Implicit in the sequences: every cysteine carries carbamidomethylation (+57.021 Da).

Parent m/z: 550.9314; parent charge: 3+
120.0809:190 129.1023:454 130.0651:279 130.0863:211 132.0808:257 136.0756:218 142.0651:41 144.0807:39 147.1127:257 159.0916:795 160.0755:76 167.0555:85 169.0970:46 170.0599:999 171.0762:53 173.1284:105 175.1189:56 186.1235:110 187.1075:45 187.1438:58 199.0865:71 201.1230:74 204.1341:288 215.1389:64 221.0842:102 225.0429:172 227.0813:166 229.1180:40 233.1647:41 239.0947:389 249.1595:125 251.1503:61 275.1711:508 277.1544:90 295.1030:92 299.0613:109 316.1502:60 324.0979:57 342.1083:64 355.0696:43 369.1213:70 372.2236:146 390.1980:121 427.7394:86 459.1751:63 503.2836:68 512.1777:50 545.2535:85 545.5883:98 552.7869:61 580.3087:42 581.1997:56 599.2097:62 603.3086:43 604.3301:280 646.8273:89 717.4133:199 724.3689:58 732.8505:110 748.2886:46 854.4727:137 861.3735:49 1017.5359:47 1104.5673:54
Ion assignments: y1 = 147.1127 | y2 = 204.1341 | y3 = 275.1711 | y4 = 390.1980 | y5 = 503.2836 | y6 = 604.3301 | y7 = 717.4133 | y8 = 854.4727 | y8^2+ = 427.7394 | y9 = 1017.5359 | y10 = 1104.5673 | y10^2+ = 552.7869 | y11^2+ = 603.3086 | y12^2+ = 646.8273 | y14^2+ = 732.8505 | y1-H2O = 129.1023 | y1-NH3 = 130.0863 | y2-H2O = 186.1235 | y2-NH3 = 187.1075 | precursor-NH3^3+ = 545.2535 | int. LT-CO = 187.1438 | int. LD-CO = 201.1230 | int. LT = 215.1389 | int. LD = 229.1180 | int. HL = 251.1503 | imm(Y) = 136.0756 | imm(W) = 159.0916 | precursor-NH3^3+ 13C = 545.5883
What it could be:
- WGDSTSYHLTLDAGK (firm, 99%)
Error: +2.3 ppm | Explained intensity: 51% | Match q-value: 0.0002 | Species: Roseburia intestinalis

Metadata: The sample was taken from Roseburia intestinalis L1-82. Sample details: strain: L1-82; genome: PRJNA30005; medium: YCFA with 0.5% acetylated galactoglucomannan; time: mid-exponential phase. enzyme=trypsin. Instrument used: Q Exactive. Fragmentation used: HCD.